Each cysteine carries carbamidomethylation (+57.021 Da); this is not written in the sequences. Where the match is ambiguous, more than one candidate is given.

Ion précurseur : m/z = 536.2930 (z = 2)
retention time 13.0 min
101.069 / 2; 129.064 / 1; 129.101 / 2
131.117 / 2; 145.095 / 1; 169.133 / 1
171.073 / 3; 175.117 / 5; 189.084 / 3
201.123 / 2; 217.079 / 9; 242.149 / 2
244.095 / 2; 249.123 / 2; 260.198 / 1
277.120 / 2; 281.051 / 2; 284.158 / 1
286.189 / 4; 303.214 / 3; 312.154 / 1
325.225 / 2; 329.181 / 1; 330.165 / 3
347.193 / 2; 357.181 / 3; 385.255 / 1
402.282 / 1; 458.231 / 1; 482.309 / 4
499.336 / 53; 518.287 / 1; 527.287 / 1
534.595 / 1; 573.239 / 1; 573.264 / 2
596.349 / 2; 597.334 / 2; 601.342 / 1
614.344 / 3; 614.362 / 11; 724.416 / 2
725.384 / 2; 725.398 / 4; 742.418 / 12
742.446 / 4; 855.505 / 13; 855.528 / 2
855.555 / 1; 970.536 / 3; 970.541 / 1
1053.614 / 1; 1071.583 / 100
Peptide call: TDLQDPVKR, 0.99
Modifications: none
Theoretical neutral mass: 1070.5720 Da
Precursor mass error: -0.5 ppm
Intensity explained: 83%
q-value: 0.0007
Residues whose order the peaks leave open: none
Peak annotations:
175.12,y1+ +R
303.21,y2+ +K
402.28,y3+ +V
499.34,y4+ +P
614.36,y5+ +D
742.42,y6+ +Q
855.51,y7+ +L
970.54,y8+ +D
217.08,b2+ +TD
330.17,b3+ +L
458.23,b4+ +Q
286.19,y2-NH3+
385.26,y3-NH3+
482.31,y4-NH3+
596.35,y5-H2O+
597.33,y5-NH3+
724.42,y6-H2O+
725.40,y6-NH3+
312.15,b3-H2O+
189.08,a2+
527.29,precursor-H2O++
1071.58,precursor+
242.15,internal-LQ
325.23,internal-PVK

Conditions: Proteolysis was carried out with trypsin. Instrument: TripleTOF 5600.